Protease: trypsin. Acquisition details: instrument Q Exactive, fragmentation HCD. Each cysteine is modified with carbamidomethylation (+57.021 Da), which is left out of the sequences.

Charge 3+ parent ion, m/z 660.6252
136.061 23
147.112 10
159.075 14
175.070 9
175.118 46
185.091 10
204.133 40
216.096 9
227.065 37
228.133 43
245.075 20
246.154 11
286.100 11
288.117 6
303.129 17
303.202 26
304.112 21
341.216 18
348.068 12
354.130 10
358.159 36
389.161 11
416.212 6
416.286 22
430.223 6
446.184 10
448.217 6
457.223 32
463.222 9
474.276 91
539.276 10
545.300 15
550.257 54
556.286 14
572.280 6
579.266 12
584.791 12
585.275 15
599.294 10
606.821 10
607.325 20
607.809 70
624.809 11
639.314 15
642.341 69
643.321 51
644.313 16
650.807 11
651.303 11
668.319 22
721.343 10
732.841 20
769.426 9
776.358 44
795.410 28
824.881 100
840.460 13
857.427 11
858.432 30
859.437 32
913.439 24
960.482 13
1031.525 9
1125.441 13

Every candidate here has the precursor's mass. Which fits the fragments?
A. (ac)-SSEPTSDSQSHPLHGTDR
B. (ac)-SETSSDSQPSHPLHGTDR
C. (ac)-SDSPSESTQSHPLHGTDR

The answer is (ac)-SDSPSESTQSHPLHGTDR, option C.

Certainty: 99%
Explained peaks: 175.118 (y1), 448.217 (y4), 585.275 (y5), 795.410 (y7), 624.809 (y11++), 668.319 (y12++), 732.841 (y13++), 776.358 (y14++), 824.881 (y15++), 550.257 (y15+++), 579.266 (y16+++), 245.075 (b2), 216.096 (y4-NH3++), 227.065 (b2-H2O), 304.112 (a3), 446.184 (ESTQ internal)